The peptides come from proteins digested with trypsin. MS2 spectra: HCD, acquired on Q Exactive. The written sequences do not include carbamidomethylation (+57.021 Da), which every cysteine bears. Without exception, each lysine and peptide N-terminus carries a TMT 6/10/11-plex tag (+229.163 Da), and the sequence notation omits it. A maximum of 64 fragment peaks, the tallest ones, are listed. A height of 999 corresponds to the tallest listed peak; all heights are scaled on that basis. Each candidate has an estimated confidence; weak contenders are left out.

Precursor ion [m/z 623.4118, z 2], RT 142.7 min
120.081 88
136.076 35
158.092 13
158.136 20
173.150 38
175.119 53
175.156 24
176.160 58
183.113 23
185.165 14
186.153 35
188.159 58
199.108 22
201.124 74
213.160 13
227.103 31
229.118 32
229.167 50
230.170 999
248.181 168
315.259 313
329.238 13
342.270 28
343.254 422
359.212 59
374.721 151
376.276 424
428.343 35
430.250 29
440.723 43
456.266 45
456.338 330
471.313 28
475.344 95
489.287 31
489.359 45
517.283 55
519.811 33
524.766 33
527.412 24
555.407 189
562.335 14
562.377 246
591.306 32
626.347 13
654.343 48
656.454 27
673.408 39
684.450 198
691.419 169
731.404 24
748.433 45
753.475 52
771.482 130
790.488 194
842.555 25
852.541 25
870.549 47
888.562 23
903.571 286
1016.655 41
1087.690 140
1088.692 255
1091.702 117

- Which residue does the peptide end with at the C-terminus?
  Lysine, i.e. K.

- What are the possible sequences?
  ILVESVK
Match confidence: 0.99
Could also be: none

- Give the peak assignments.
  185.165 (LV-28 internal), 201.124 (VE-28 internal), 213.160 (LV internal), 229.118 (VE internal), 230.170 (cleaved tag), 315.259 (a1), 343.254 (b1), 376.276 (y1), 428.343 (a2), 456.338 (b2), 475.344 (y2), 527.412 (a3), 555.407 (b3), 562.377 (y3), 656.454 (a4), 673.408 (y4-18), 684.450 (b4), 691.419 (y4), 753.475 (b5-18), 771.482 (b5), 790.488 (y5), 842.555 (a6), 852.541 (b6-18), 870.549 (b6), 903.571 (y6)

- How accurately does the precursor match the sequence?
  From the calculated m/z, 623.4128, an error of -1.5 ppm follows.